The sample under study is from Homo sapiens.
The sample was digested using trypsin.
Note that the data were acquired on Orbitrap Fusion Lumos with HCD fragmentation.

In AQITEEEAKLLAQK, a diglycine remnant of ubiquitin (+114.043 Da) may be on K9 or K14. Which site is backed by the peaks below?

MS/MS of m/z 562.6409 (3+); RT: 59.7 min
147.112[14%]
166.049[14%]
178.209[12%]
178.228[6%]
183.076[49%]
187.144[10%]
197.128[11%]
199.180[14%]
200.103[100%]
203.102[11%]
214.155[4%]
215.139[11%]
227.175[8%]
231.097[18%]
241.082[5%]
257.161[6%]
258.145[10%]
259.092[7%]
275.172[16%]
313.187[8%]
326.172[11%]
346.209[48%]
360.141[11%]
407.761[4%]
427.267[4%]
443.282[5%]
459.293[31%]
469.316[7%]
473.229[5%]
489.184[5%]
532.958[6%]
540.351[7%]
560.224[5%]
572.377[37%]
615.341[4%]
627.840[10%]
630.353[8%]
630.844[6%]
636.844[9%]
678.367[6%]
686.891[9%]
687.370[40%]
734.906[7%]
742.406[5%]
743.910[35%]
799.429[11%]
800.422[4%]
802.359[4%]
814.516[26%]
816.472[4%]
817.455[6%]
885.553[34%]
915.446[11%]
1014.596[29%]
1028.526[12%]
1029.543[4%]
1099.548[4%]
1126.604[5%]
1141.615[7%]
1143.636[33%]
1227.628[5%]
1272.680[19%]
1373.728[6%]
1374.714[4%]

What is seen for y3 at 346.209, y4 at 459.293 and y5 at 572.377 fits K9 and does not fit K14. Site = K9; peptide = AQITEEEAK[GG]LLAQK.

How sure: 0.99
Ions assigned: {"y1": 147.112, "b2-NH3": 183.076, "internal IT-CO": 187.144, "internal IT-H2O": 197.128, "internal LL-CO": 199.180, "b2": 200.103, "internal TE-CO": 203.102, "internal IT": 215.139, "internal LL": 227.175, "internal TE": 231.097, "internal EE-H2O": 241.082, "y2-H2O": 257.161, "y2-NH3": 258.145, "internal EE": 259.092, "y2": 275.172, "b3": 313.187, "y3": 346.209, "internal TEE": 360.141, "y6++": 407.761, "internal AK[GG]L": 427.267, "y7++": 443.282, "y4": 459.293, "internal K[GG]LL": 469.316, "internal TEEE": 489.184, "internal AK[GG]LL": 540.351, "y5": 572.377, "y10-H2O++": 627.840, "y10++": 636.844, "y11-H2O++": 678.367, "y11++": 687.370, "y12-H2O++": 734.906, "y12++": 743.910, "y13-NH3++": 799.429, "y6": 814.516, "y7": 885.553, "y8": 1014.596, "y9-NH3": 1126.604, "y9": 1143.636, "b10": 1227.628, "y10": 1272.680, "y11": 1373.728}